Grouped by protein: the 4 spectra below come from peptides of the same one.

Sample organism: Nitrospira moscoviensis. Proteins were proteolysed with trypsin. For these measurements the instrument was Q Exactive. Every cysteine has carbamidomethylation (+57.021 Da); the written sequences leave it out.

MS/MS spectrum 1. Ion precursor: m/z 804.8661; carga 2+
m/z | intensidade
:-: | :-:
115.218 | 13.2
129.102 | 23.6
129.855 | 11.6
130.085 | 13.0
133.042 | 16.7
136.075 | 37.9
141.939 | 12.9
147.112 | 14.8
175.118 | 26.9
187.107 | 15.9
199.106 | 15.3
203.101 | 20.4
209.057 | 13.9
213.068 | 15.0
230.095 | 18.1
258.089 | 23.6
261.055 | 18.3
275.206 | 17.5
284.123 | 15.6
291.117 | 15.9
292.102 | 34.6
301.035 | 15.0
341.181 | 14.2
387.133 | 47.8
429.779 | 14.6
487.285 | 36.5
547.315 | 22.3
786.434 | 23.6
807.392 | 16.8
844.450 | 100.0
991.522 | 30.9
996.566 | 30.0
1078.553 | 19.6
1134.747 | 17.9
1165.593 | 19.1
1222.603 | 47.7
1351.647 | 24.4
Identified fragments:
175.12,y1+ +R
547.32,y5+
844.45,y8+ +PAE
991.52,y9+ +F
1078.55,y10+ +S
1165.59,y11+ +S
1222.60,y12+ +G
1351.65,y13+ +E
258.09,b2+ +CP
387.13,b3+ +E
133.04,a1+
230.10,a2+
284.12,int. PEG
Likeliest peptide: CPEGSSFPAEATLSR (confidence 99%)

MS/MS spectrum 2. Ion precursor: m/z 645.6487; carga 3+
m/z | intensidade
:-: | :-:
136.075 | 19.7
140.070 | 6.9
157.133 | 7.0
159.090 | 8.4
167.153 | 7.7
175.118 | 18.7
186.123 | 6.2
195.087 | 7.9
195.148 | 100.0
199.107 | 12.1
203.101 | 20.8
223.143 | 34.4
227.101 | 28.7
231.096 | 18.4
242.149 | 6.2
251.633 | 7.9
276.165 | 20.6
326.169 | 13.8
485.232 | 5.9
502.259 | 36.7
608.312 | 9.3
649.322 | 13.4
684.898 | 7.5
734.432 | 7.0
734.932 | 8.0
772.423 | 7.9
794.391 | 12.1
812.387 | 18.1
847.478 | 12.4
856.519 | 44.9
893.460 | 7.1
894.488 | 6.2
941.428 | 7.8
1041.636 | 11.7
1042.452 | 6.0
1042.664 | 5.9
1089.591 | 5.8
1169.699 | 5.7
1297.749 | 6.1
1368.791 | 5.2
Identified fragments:
175.12,y1+ +R
276.17,y2+ +T
502.26,y4+ +PE
251.63,y4++
649.32,y5+ +F
812.39,y6+ +Y
941.43,y7+ +E
242.15,b3+ +ALG
608.31,b7+
794.39,b8+ +W
893.46,b9+ +V
485.23,y4-NH3+
157.13,a2+
136.08,imm(Y)
159.09,imm(W)
Likeliest peptide: ALGTHGAWVTEYFPETR (confidence 99%)

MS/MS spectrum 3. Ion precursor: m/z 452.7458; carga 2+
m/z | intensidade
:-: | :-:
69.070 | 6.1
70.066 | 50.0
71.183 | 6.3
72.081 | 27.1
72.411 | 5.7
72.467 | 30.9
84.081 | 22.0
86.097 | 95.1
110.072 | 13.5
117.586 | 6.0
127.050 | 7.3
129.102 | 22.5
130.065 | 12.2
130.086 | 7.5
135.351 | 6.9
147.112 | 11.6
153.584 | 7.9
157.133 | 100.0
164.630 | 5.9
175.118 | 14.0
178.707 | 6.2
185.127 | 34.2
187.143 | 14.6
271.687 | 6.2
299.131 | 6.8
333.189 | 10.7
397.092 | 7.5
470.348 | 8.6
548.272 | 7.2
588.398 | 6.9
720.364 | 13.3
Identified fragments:
147.11,y1+ +K
333.19,y2+ +W
548.27,y4+ +TN
720.36,y6+ +AT
185.13,b2+ +AL
129.10,y1-H2O+
130.09,y1-NH3+
157.13,a2+
84.08,imm(K-NH3)
86.10,imm(L/I)
Likeliest peptide: ALATTNWK (confidence 98%)

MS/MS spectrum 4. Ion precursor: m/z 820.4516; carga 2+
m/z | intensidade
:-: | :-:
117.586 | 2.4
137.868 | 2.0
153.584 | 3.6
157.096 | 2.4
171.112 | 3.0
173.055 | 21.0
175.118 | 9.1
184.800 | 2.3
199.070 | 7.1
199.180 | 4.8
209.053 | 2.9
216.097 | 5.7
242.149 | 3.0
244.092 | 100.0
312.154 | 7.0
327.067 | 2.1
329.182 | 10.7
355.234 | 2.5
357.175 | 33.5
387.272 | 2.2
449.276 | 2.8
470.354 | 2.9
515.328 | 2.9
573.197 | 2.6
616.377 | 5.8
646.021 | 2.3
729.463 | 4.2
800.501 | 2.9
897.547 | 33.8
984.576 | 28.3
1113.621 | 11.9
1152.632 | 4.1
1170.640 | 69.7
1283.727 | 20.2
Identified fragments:
175.12,y1+ +R
387.27,y3+ +VL
515.33,y4+ +Q
616.38,y5+ +T
729.46,y6+ +L
800.50,y7+ +A
897.55,y8+ +P
449.28,y8++
984.58,y9+ +S
1113.62,y10+ +E
1170.64,y11+ +G
1283.73,y12+ +I
173.06,b2+ +DG
244.09,b3+ +A
357.18,b4+ +L
1152.63,y11-H2O+
216.10,a3+
329.18,a4+
171.11,int. IG
242.15,int. GAL
355.23,int. GALI
Likeliest peptide: DGALIGESPALTQVLR (confidence 99%)

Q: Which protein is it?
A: DNA-binding protein Fis / transcriptional regulator, Fis family (NITMOv2_0458, A0A0K2G7P6).

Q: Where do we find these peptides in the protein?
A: ALGTHGAWVTEYFPETR (47-63), CPEGSSFPAEATLSR (266-280), DGALIGESPALTQVLR (326-341), ALATTNWK (609-616).

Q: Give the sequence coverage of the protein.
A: The coverage comes to 56 of 647 residues, or 9%.